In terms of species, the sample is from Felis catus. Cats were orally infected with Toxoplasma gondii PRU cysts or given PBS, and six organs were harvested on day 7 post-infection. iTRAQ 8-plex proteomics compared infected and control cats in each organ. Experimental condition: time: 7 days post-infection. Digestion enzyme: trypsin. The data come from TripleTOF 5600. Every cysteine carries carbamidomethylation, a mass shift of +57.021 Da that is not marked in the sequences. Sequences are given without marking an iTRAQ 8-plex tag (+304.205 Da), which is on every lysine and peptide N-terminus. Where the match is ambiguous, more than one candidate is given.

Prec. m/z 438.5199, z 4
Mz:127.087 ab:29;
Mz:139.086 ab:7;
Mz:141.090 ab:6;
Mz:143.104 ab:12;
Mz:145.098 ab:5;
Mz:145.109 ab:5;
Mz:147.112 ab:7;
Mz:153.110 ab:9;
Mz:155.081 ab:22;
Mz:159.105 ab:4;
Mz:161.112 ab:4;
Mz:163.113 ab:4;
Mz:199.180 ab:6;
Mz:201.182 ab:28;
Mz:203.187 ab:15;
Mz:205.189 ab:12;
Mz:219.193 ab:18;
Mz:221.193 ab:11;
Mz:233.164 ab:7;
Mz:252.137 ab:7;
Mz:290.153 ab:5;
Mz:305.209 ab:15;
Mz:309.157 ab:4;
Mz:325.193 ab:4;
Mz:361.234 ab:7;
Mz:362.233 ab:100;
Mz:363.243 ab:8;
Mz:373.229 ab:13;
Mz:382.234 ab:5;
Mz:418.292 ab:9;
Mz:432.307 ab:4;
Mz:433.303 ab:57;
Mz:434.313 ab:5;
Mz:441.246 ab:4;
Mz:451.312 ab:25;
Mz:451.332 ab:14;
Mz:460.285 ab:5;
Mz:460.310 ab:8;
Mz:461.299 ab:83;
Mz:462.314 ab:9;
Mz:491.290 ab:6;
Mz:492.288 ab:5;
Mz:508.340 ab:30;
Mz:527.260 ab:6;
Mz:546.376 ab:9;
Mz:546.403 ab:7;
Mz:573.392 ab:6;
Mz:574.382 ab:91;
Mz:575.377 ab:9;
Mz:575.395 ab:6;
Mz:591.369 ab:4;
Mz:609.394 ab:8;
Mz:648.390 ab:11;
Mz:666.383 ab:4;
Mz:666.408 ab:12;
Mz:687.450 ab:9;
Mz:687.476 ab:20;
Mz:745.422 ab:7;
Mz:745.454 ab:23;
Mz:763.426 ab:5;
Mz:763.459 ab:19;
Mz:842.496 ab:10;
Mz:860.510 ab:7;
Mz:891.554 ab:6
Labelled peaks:
- 451.312: y1
- 508.340: y2
- 609.394: y3
- 666.408: y4
- 763.459: y5
- 382.234: y5^2
- 860.510: y6
- 362.233: b1
- 461.299: b2
- 574.382: b3
- 687.476: b4
- 891.554: b6
- 591.369: y3-H2O
- 648.390: y4-H2O
- 325.193: y4-NH3^2
- 745.454: y5-H2O
- 373.229: y5-H2O^2
- 842.496: y6-H2O
- 433.303: a2
- 546.403: a3
- 127.087: GP-CO internal
- 155.081: GP internal
- 309.157: GPPG internal
- 305.209: intact tag
Best hit: GVLLFGPPGTGK
Confidence: secure, 99%
Formula: C68[13C]14H135N19[15N]2O20
Precursor error: -5.6 ppm
Intensity explained: 66%
Bond coverage: 10 of 11
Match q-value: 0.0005
Observed mass: 1750.050 Da